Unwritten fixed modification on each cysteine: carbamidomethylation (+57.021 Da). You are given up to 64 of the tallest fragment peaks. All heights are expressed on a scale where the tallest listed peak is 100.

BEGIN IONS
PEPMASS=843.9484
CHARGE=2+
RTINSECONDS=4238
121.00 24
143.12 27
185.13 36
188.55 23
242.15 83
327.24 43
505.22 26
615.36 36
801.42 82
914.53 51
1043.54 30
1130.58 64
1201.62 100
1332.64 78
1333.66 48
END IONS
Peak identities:
* 615.36 = y6
* 801.42 = y8
* 1043.54 = y10
* 1130.58 = y11
* 1201.62 = y12
* 1332.64 = y13
* 185.13 = b2
* 242.15 = b3
Likeliest peptide: LAGIMASELGENAALAR - 0.99
Modifications: none
Chemical formula: C71H123N21O24S
Precursor mass error: +3.1 ppm
Intensity explained: 68%
Bonds covered: 8 of 16
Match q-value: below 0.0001
Taxon: Streptococcus pneumoniae

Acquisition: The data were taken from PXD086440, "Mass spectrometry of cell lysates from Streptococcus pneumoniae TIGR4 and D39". Organisms in this study: Streptococcus pneumoniae TIGR4 and Streptococcus pneumoniae D39. Cell lysates of Streptococcus pneumoniae strains TIGR4, a TIGR4 prp deletion mutant and D39 were fractionated by size-exclusion chromatography to identify an unknown protease. Protein bands from SDS-PAGE of the collected fractions were excised and identified by LC-MS/MS. Recorded for this sample: strain: TIGR4; genotype: wild type; material: cell lysate; extract: size-exclusion fractions 4-5, >10 kDa, SDS-PAGE band. Peptides were produced with trypsin as the protease. These spectra were measured on Q Exactive HF.